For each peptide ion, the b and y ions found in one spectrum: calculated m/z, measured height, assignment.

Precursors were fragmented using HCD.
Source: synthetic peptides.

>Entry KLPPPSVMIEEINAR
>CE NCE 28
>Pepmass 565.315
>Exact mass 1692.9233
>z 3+
(975.4928, 0.14) = y_8
(963.5696, 0.07) = b_9
(850.4855, 0.43) = b_8
(844.4523, 0.48) = y_7
(783.4214, 0.05) = y_14^2+
(731.3682, 1.00) = y_6
(726.8794, 0.19) = y_13^2+
(719.4450, 0.57) = b_7
(678.3530, 0.10) = y_12^2+
(629.8267, 0.05) = y_11^2+
(620.3766, 0.12) = b_6
(611.3311, 0.10) = b_11^2+
(602.3256, 0.67) = y_5
(546.8098, 0.10) = b_10^2+
(488.2500, 0.07) = y_8^2+
(482.2884, 0.19) = b_9^2+
(473.2831, 0.40) = y_4
(425.7464, 0.19) = b_8^2+
(422.7298, 0.12) = y_7^2+
(360.1990, 0.21) = y_3
(339.2391, 0.02) = b_3
(246.1561, 0.07) = y_2
(242.1863, 0.10) = b_2
(175.1190, 0.17) = y_1

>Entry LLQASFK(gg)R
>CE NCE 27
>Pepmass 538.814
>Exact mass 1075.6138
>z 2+
(963.5370, 0.07) = y_7
(902.5094, 0.02) = b_7
(850.4530, 1.00) = y_6
(722.3944, 0.98) = y_5
(651.3573, 0.54) = y_4
(564.3253, 0.17) = y_3
(513.3031, 0.02) = b_5
(482.2722, 0.24) = y_7^2+
(426.2711, 0.04) = b_4
(425.7301, 0.37) = y_6^2+
(355.2340, 0.25) = b_3
(326.1823, 0.02) = y_4^2+
(227.1754, 0.34) = b_2
(175.1190, 0.07) = y_1

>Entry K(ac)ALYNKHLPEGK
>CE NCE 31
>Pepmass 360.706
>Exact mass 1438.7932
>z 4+
(922.5105, 0.02) = y_8
(808.4676, 0.04) = y_7
(760.4352, 0.02) = b_6
(680.3726, 0.13) = y_6
(632.3402, 0.01) = b_5
(599.8326, 0.04) = y_10^2+
(518.2973, 0.04) = b_4
(461.7589, 0.09) = y_8^2+
(449.2507, 0.06) = b_7^2+
(430.2296, 1.00) = y_4
(423.9032, 0.02) = y_11^3+
(404.7374, 0.05) = y_7^2+
(400.2242, 0.02) = y_10^3+
(355.2340, 0.48) = b_3
(340.6899, 0.06) = y_6^2+
(333.1768, 0.25) = y_3
(299.8362, 0.03) = b_7^3+
(272.1605, 0.02) = y_5^2+
(242.1499, 0.55) = b_2
(215.6185, 0.42) = y_4^2+
(204.1343, 0.75) = y_2
(147.1128, 0.18) = y_1

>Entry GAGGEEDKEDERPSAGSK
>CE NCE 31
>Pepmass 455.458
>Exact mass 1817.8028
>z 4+
(1075.5015, 0.02) = y_10
(946.4589, 0.02) = y_9
(831.4319, 0.02) = y_8
(788.8579, 0.04) = y_14^2+
(764.8292, 0.01) = b_15^2+
(744.3159, 0.01) = b_8
(729.3106, 0.06) = b_14^2+
(724.3366, 0.12) = y_13^2+
(702.3893, 0.01) = y_7
(659.8153, 0.17) = y_12^2+
(602.3018, 0.14) = y_11^2+
(587.9344, 0.01) = y_17^3+
(564.2553, 1.00) = y_16^3+
(546.2882, 0.07) = y_6
(545.2482, 0.21) = y_15^3+
(538.2543, 0.11) = y_10^2+
(526.2410, 0.06) = y_14^3+
(483.2268, 0.04) = y_13^3+
(473.7331, 0.06) = y_9^2+
(440.2126, 0.03) = y_12^3+
(416.2196, 0.95) = y_8^2+
(401.8703, 0.01) = y_11^3+
(362.2034, 0.01) = y_4
(351.6983, 0.05) = y_7^2+
(291.1663, 0.02) = y_3
(273.6477, 0.01) = y_6^2+
(234.1448, 0.04) = y_2
(186.0873, 0.02) = b_3
(147.1128, 0.08) = y_1
(129.0659, 0.28) = b_2

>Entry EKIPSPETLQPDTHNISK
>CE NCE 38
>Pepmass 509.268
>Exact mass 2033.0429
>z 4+
(1039.5167, 0.03) = y_9
(911.4581, 1.00) = y_8
(882.4567, 0.02) = b_8
(814.4053, 0.19) = y_7
(781.4091, 0.03) = b_7
(699.3784, 0.45) = y_6
(598.3307, 0.22) = y_5
(555.3137, 0.20) = b_5
(468.2816, 0.08) = b_4
(461.2718, 0.34) = y_4
(456.2327, 0.39) = y_8^2+
(407.7063, 0.03) = y_7^2+
(371.2289, 0.54) = b_3
(350.1928, 0.21) = y_6^2+
(347.2289, 0.08) = y_3
(299.6690, 0.08) = y_5^2+
(258.1448, 0.24) = b_2
(234.1448, 0.50) = y_2
(147.1128, 0.31) = y_1

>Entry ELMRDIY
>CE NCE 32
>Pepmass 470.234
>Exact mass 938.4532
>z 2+
(810.4178, 0.12) = y_6
(758.3865, 0.12) = b_6
(697.3338, 1.00) = y_5
(645.3025, 0.61) = b_5
(566.2933, 0.29) = y_4
(530.2755, 0.02) = b_4
(243.1339, 0.07) = b_2
(182.0812, 0.88) = y_1

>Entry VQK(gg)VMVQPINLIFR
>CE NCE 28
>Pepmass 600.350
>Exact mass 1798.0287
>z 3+
(1230.7028, 0.02) = y_10
(1099.6622, 0.02) = y_9
(1000.5938, 0.06) = y_8
(927.5081, 0.13) = b_7
(872.5353, 1.00) = y_7
(799.4495, 0.13) = b_6
(786.4581, 0.08) = y_12^2+
(775.4825, 0.08) = y_6
(700.3810, 0.22) = b_5
(662.3984, 0.37) = y_5
(569.3406, 0.06) = b_4
(548.3555, 0.05) = y_4
(512.7841, 0.04) = b_8^2+
(470.2722, 0.04) = b_3
(464.2577, 0.07) = b_7^2+
(436.7713, 0.25) = y_7^2+
(435.2714, 0.08) = y_3
(400.2284, 0.08) = b_6^2+
(350.6942, 0.03) = b_5^2+
(322.1874, 0.04) = y_2
(228.1343, 0.11) = b_2
(175.1190, 0.02) = y_1

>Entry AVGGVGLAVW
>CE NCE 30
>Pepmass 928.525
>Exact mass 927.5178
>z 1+
(724.4352, 0.19) = b_9
(625.3668, 1.00) = b_8
(554.3297, 0.67) = b_7
(441.2456, 0.28) = b_6
(384.2242, 0.58) = b_5
(304.1656, 0.20) = y_2
(285.1557, 0.56) = b_4
(205.0972, 0.15) = y_1
(171.1128, 0.13) = b_2

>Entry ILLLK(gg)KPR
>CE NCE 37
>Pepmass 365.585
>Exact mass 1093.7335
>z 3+
(868.5727, 0.14) = y_6
(755.4886, 0.86) = y_5
(642.4045, 1.00) = y_4
(434.7900, 0.09) = y_6^2+
(412.2918, 0.03) = b_6^2+
(400.2667, 0.63) = y_3
(378.2480, 0.25) = y_5^2+
(321.7059, 0.15) = y_4^2+
(272.1717, 0.64) = y_2
(227.1754, 0.33) = b_2
(175.1190, 0.34) = y_1